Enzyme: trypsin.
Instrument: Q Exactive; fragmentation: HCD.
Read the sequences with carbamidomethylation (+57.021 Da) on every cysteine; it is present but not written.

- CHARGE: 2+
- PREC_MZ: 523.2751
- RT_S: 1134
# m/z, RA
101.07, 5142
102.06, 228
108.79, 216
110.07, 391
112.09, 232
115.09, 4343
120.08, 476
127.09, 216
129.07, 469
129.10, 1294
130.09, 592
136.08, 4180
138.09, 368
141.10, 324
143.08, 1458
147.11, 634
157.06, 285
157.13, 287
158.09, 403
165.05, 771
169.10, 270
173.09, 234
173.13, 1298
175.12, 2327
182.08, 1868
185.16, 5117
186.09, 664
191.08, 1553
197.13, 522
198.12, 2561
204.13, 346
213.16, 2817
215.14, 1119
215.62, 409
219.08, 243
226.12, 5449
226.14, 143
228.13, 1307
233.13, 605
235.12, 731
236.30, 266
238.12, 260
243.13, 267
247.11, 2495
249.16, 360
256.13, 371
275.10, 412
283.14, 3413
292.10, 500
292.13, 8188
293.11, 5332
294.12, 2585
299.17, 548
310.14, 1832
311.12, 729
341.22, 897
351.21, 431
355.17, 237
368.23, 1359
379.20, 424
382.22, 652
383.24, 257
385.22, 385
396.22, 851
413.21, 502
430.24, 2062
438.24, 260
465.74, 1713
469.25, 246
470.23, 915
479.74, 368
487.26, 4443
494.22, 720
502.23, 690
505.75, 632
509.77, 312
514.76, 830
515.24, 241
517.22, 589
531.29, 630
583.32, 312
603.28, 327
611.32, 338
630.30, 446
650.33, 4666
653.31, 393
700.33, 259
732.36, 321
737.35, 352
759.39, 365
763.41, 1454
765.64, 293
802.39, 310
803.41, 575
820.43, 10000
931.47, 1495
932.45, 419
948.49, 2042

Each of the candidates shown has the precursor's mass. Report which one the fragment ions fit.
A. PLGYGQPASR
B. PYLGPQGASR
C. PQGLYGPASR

Best fit: C

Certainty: almost certain
What each peak is: 175.12 -> y1 | 430.24 -> y4 | 487.26 -> y5 | 650.33 -> y6 | 763.41 -> y7 | 820.43 -> y8 | 948.49 -> y9 | 226.12 -> b2 | 283.14 -> b3 | 396.22 -> b4 | 158.09 -> y1-17 | 413.21 -> y4-17 | 469.25 -> y5-18 | 470.23 -> y5-17 | 931.47 -> y9-17 | 465.74 -> y9-18^2+ | 379.20 -> b4-17 | 198.12 -> a2 | 368.23 -> a4 | 514.76 -> parent-17^2+ | 141.10 -> internal PA-28 | 169.10 -> internal PA | 186.09 -> internal QG | 238.12 -> internal PAS-18 | 256.13 -> internal PAS | 299.17 -> internal QGL | 101.07 -> imm. Q | 112.09 -> imm. R-17 | 136.08 -> imm. Y